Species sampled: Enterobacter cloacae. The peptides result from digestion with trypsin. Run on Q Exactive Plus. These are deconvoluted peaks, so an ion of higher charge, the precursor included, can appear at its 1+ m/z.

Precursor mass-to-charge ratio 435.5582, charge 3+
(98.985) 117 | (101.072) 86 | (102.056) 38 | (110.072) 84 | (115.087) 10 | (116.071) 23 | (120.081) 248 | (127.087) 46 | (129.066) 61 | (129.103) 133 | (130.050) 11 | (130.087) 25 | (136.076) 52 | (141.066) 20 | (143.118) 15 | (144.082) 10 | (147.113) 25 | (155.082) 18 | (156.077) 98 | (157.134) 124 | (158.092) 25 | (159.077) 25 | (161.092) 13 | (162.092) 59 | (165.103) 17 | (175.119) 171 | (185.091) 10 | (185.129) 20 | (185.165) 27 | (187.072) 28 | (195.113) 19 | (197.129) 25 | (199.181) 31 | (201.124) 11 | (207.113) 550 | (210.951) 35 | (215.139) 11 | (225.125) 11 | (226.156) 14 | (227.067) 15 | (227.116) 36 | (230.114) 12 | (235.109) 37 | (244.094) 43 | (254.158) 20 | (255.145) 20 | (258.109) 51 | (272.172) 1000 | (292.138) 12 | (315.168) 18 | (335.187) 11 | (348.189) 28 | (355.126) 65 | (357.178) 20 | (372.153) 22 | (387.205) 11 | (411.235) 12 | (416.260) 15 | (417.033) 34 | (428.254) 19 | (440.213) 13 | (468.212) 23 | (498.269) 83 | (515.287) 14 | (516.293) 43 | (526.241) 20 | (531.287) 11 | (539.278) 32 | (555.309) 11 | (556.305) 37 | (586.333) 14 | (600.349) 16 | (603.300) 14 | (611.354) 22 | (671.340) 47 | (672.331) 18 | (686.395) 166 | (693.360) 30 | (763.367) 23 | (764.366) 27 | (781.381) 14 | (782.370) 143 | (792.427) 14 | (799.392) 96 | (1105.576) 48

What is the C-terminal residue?
That is arginine (R).

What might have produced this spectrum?
SFQDQLAKDPR
Confidence: 99%

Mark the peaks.
101.072 (immonium Q), 120.081 (immonium F), 157.134 (int(LA-CO)), 158.092 (y1-NH3), 175.119 (y1), 185.129 (int(LA)), 207.113 (a2), 235.109 (b2), 244.094 (int(QD)), 255.145 (y2-NH3), 272.172 (y2), 315.168 (int(AKD)), 357.178 (int(DQL)), 372.153 (int(QDQ)), 428.254 (int(LAKD)), 498.269 (y4-NH3), 586.333 (y5)

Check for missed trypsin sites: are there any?
1 missed: after K8.

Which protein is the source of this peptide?
Maltodextrin-binding protein (DN595_15090, A0AB37VHF1), residues 335 to 345 (other genes whose proteins hold it: 4).

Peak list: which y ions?
y1, y2 and y5.